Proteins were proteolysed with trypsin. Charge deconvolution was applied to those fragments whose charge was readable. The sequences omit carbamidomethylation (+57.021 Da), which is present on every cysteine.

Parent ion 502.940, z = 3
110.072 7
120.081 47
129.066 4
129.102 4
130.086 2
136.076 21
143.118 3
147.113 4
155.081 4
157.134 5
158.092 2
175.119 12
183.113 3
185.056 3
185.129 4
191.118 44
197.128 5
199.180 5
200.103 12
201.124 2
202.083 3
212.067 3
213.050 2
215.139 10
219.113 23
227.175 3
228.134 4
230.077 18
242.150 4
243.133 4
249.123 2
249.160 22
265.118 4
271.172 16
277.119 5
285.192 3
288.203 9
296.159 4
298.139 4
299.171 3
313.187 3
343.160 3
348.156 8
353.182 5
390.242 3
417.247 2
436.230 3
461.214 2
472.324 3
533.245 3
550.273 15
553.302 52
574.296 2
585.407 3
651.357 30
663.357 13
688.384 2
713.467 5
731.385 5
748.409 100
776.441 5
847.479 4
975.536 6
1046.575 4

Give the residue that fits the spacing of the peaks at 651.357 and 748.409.
The gap comes to 97.052. The residue that fits is proline (P), residue mass 97.053.

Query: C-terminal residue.
Arginine, R.

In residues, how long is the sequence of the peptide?
Residue count: 14.

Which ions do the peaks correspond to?
175.119 = y1, 288.203 = y2, 417.247 = y3, 651.357 = y5, 748.409 = y6, 847.479 = y7, 975.536 = y9, 1046.575 = y10, 219.113 = b2, 348.156 = b3, 158.092 = y1-NH3, 731.385 = y6-NH3, 191.118 = a2, 129.066 = int AG, 157.134 = int LA-CO, 185.129 = int LA, 197.128 = int VP, 200.103 = int AGA, 215.139 = int EL-CO, 228.134 = int GAV, 242.150 = int LAG, 243.133 = int EL, 249.123 = int FE-CO, 277.119 = int FE, 299.171 = int AGAV, 313.187 = int LAGA, 461.214 = int PPHE, 574.296 = int PPHEL, 110.072 = immonium H, 120.081 = immonium F

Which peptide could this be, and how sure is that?
AFELAGAVPPHELR
Certainty: 0.99
Could also be: none

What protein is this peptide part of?
Probable ATP-dependent RNA helicase DDX46 (LOC118271814, A0A9R0D888, Spodoptera frugiperda), residues 733 to 746 (not unique: other genes encoding it, 1).

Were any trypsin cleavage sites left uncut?
No missed cleavages.

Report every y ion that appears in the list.
y1, y2, y3, y5, y6, y7, y9 and y10.

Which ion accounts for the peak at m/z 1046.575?
m/z 1046.575 represents y10, namely the last 10 residues (AGAVPPHELR), charge 1+.